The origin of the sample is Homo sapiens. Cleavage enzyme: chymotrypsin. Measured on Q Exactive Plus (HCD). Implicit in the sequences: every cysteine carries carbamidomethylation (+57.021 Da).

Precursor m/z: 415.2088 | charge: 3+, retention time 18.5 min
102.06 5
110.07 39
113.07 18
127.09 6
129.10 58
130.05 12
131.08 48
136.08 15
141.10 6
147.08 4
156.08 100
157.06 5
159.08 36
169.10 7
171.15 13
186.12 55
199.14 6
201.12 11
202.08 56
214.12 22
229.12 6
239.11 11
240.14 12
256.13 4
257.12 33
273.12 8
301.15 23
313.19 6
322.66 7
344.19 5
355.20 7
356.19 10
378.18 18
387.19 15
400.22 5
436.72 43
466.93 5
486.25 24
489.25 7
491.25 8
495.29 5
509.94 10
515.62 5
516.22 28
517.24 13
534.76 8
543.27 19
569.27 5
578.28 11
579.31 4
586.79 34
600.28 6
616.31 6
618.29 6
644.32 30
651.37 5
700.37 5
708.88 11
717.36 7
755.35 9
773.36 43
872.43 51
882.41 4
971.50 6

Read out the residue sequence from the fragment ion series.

Since the precursor at m/z 415.2088 has charge 3+, its neutral mass is 1242.605 Da.

y ladder (C-terminus first), start = water + proton (19.018):
y1 156.08: +137.06 = H
y2 257.12: +101.04 = T
y3 356.19: +99.07 = V
y4 516.22: +160.03 = C(+57.02)
y5 644.32: +128.10 = K
y6 773.36: +129.04 = E
y7 872.43: +99.07 = V
y8 971.50: +99.07 = V
Final y -> MH+: 272.11 = an unassigned stretch

In the b series, reading runs from the N-terminus and begins at a proton (1.007):
b2 159.08: +158.07 = possibly A + S, or G + T
b3 273.12: +114.04 = N

Reading, N- to C-terminus: (158.07 Da)NVVEKCVTH (unresolved stretches are given as masses).

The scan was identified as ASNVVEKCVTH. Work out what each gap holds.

The gap of 158.07 is AS, calculated 158.069.
Calculated mass 1242.603 Da; observed 1242.605 Da.

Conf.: 99%
Peak assignments: y(1) (156.08), internal SN (202.08), internal NV-CO (186.12), y(7) (872.43), a(2) (131.08), y(6) (773.36), y(7)++ (436.72), immonium H (110.07), b(2) (159.08), y(10)++ (586.79), y(2) (257.12), y(5) (644.32), y(4) (516.22), y(8)++ (486.25), internal SNV (301.15), internal NV (214.12), y(9)++ (543.27), y(6)-H2O++ (378.18), internal VV-CO (171.15), internal VT (201.12), y(2)-H2O (239.11), y(10)-NH3++ (578.28), y(3) (356.19), y(6)-H2O (755.35), y(9)-NH3++ (534.76), b(3) (273.12), internal KCVT (489.25), y(5)++ (322.66), internal NVV (313.19), y(8) (971.50), internal VV (199.14), internal VE (229.12), immonium E (102.06)